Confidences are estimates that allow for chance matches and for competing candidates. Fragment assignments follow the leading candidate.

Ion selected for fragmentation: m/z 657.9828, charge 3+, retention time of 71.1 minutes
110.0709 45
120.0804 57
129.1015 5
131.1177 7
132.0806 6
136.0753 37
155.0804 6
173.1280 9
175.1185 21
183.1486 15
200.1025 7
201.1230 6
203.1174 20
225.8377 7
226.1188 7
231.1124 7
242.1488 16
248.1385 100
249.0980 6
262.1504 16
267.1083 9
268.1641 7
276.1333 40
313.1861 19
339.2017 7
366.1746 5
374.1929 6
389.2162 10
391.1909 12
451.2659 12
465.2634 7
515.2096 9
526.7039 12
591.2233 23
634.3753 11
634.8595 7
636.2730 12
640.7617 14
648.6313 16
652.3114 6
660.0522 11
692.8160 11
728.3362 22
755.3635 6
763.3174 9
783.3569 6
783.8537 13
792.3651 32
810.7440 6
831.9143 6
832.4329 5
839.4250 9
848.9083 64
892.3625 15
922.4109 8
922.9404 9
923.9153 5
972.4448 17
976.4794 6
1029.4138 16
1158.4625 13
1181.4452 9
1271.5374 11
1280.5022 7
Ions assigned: 175.1185: y1, 262.1504: y2, 391.1909: y3, 763.3174: y6, 892.3625: y7, 1029.4138: y8, 515.2096: y8++, 1158.4625: y9, 1271.5374: y10, 636.2730: y10++, 692.8160: y11++, 728.3362: y12++, 792.3651: y13++, 848.9083: y14++, 276.1333: b2, 389.2162: b3, 783.3569: y13-H2O++, 783.8537: y13-NH3++, 248.1385: a2, 652.3114: prec-NH3+++, 200.1025: internal QA, 242.1488: internal LQ, 249.0980: internal EH-H2O, 267.1083: internal EH, 313.1861: internal LQA, 110.0709: imm. H, 120.0804: imm. F
Candidate: [Carbamidomethyl]-AFLQAILEHEEQDESR (0.60)

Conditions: The sample was prepared from Homo sapiens. Sample conditions: strain: Expi293F; material: purified recombinant PBAF complex bound to acetylated nucleosome; treatment: DSS cross-linking with ADP-BeF3. Digestion enzyme: trypsin. Fragmentation: HCD; instrument: Q Exactive.